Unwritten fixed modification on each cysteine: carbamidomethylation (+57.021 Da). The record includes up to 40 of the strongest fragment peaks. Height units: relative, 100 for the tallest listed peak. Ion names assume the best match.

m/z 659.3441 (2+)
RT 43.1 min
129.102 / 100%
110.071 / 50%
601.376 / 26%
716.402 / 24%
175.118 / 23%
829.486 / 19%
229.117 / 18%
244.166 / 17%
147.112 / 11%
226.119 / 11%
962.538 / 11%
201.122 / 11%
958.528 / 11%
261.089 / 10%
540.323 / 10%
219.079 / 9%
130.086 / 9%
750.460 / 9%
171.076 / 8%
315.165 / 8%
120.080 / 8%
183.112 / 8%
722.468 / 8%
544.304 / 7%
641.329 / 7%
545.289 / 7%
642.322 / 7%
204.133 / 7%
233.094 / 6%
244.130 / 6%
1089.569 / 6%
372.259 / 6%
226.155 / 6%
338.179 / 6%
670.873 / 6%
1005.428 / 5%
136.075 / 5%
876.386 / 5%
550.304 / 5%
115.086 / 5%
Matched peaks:
m/z 175.118: y1
m/z 201.122: a2
m/z 229.117: b2
m/z 545.289: y9^2
m/z 601.376: y5
m/z 716.402: y6
m/z 829.486: y7
m/z 958.528: y8
m/z 1089.569: y9
ID: LDMEIDGQKLR
Confidence: 99%
PTMs: none; Elemental formula: C55H96N16O19S; Theoretical neutral mass: 1316.6758 Da; Mass error: -1.7 ppm; Explained intensity: 28%; Bond coverage: 6 of 10; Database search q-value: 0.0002; Protein: SWI/SNF-related matrix-associated actin-dependent regulator of chromatin subfamily B member 1 (SMARCB1, Q12824); Residues: 191-201; Organism: Homo sapiens

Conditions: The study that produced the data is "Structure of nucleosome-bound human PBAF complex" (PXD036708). The biological source of the sample is Homo sapiens. Structural study of the recombinant 13-subunit human PBAF chromatin remodeling complex bound to an in vitro acetylated nucleosome in the ADP-BeF3 state. Cross-linking mass spectrometry of the PBAF-nucleosome complex supported cryo-EM model building; the three runs are repeat injections of one cross-linked sample. Conditions of this sample: strain: Expi293F; material: purified recombinant PBAF complex bound to acetylated nucleosome; treatment: DSS cross-linking with ADP-BeF3. The digestion used trypsin. The mass spectrometer used was Q Exactive, with HCD as the fragmentation method.